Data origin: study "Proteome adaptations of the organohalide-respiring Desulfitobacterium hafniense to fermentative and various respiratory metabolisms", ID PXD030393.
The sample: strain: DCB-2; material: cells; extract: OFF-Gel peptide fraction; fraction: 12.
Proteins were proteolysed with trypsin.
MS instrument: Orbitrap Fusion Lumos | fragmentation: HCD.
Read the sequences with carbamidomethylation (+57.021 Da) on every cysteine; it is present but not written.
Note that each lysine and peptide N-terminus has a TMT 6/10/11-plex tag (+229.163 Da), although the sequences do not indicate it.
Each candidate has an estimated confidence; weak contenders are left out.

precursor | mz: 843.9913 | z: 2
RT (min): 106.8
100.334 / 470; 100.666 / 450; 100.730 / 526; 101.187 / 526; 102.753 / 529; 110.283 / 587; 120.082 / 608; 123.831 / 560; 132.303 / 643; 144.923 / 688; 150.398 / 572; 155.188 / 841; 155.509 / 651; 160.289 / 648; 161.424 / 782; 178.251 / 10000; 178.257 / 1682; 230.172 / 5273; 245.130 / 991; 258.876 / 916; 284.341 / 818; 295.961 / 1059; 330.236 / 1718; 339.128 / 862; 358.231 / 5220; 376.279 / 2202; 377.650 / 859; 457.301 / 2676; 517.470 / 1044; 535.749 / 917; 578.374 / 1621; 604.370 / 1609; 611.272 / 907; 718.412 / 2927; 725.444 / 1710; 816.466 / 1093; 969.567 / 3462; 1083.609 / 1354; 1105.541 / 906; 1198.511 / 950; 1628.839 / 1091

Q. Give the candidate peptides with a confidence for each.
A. QVFNPFFTTK, almost certain, 99%

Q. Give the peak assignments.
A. 120.082 is imm. F, 230.172 is whole tag, 330.236 is a1, 358.231 is b1, 376.279 is y1, 457.301 is b2, 578.374 is y3, 604.370 is b3, 718.412 is b4, 725.444 is y4, 969.567 is y6, 1083.609 is y7